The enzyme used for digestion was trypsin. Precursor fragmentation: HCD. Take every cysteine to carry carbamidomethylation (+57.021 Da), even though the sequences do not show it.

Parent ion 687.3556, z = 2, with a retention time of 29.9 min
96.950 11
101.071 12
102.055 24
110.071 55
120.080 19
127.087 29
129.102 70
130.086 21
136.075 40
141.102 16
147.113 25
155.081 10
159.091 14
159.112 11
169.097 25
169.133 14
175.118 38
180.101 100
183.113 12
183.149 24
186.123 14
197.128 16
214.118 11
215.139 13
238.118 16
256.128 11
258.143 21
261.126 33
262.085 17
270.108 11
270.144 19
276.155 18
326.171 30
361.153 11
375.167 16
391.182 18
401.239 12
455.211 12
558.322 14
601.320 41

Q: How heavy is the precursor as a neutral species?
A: That works out to 1372.697 Da: (m/z − 1.00728) × 2.

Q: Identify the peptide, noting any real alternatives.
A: IM(ox)NVIGEPIDEK 0.99

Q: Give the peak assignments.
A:
immonium E	102.055
y1-H2O	129.102
y1-NH3	130.086
y1	147.113
b2-CH4SO	197.128
y2-H2O	258.143
b2	261.126
y2	276.155
internal PID	326.171
internal M(ox)NV	361.153
b3	375.167
y3	391.182
internal EPID	455.211
y5	601.320

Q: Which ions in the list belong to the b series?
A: b2 and b3.

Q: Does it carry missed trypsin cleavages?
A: It has none.

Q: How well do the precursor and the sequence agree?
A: Taking 687.3527 as the calculated m/z, the error equals +4.2 ppm.